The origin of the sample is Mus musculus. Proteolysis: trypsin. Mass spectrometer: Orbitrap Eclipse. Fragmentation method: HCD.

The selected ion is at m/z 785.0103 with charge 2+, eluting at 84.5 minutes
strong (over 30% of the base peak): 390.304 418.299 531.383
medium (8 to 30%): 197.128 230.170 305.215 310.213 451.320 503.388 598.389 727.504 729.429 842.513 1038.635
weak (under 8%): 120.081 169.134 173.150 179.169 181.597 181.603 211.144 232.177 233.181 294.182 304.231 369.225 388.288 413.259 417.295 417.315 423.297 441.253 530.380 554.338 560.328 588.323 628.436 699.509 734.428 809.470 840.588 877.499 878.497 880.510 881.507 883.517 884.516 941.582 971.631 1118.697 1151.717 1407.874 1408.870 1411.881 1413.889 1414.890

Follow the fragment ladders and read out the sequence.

Converting the precursor at m/z 785.0103 (2+) to neutral mass gives 1568.006 Da.

y fragments, read from the C-terminus, starting with one water and one proton (19.018):
y1 451.320: +432.302 = K(+304.21)
y2 598.389: +147.069 = F
y3 729.429: +131.040 = M
y4 842.513: +113.084 = L/I
y5 941.582: +99.069 = V
y6 1038.635: +97.053 = P
y7 1151.717: +113.082 = L/I
Remainder from the last y ion to MH+: 417.30 = L/I with the terminal +304.21

The b series is read from the N-terminus and starts from a proton (1.007):
b1 418.299: +417.292 = L/I with the terminal +304.21
b2 531.383: +113.084 = L/I
b3 628.436: +97.053 = P
b4 727.504: +99.068 = V
b5 840.588: +113.084 = L/I
b6 971.631: +131.043 = M
b7 1118.697: +147.066 = F
What is left from the last b ion to MH+ less water: 432.31 = K(+304.21)

Calculated mass 1568.002 Da; matched peptide [TMTpro]-LIPVLMFK[TMTpro]. The ladders do not distinguish L from I.

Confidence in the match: very high, 99%
Fragment matches: 120.081 [imm(F)]; 169.134 [internal PV-CO]; 197.128 [internal PV]; 211.144 [internal IP]; 305.215 [whole tag]; 310.213 [internal IPV]; 390.304 [a(1)]; 418.299 [b(1)]; 423.297 [internal IPVL]; 441.253 [internal PVLM]; 451.320 [y(1)]; 503.388 [a(2)]; 531.383 [b(2)]; 588.323 [internal PVLMF]; 598.389 [y(2)]; 628.436 [b(3)]; 699.509 [a(4)]; 727.504 [b(4)]; 729.429 [y(3)]; 840.588 [b(5)]; 842.513 [y(4)]; 941.582 [y(5)]; 971.631 [b(6)]; 1038.635 [y(6)]; 1118.697 [b(7)]; 1151.717 [y(7)]